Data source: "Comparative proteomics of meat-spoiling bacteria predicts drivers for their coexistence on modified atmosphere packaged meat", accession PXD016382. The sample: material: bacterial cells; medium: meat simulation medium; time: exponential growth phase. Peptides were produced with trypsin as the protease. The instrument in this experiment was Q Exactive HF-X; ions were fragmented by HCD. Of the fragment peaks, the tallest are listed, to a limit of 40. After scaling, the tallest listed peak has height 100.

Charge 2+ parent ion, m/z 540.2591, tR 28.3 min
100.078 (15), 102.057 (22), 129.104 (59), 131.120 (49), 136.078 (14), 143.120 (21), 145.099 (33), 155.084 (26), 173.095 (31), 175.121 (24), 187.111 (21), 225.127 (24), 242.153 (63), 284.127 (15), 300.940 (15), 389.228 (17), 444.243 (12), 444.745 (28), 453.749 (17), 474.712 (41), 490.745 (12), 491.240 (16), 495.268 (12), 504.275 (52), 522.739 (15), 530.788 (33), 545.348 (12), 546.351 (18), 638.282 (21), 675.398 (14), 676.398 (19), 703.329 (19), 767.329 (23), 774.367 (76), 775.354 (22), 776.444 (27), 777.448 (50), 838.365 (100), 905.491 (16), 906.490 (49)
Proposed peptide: IQAEM[+15.9949]ANMR
Confidence in the match: 95%
Not ruled out: none
Precursor error: +12.7 ppm; Matched intensity: 36%; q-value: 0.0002; Protein match: Protein GrpE (grpE, A0A5F0MBG9); Order taken from the database: I1-Q2, M5-M8
Marked peaks: 102.057 imm. E; 175.121 y(1); 225.127 b(2)-17; 242.153 b(2); 474.712 y(8)-18^2; 638.282 y(5); 703.329 y(6)-64; 767.329 y(6); 774.367 y(7)-64; 838.365 y(7)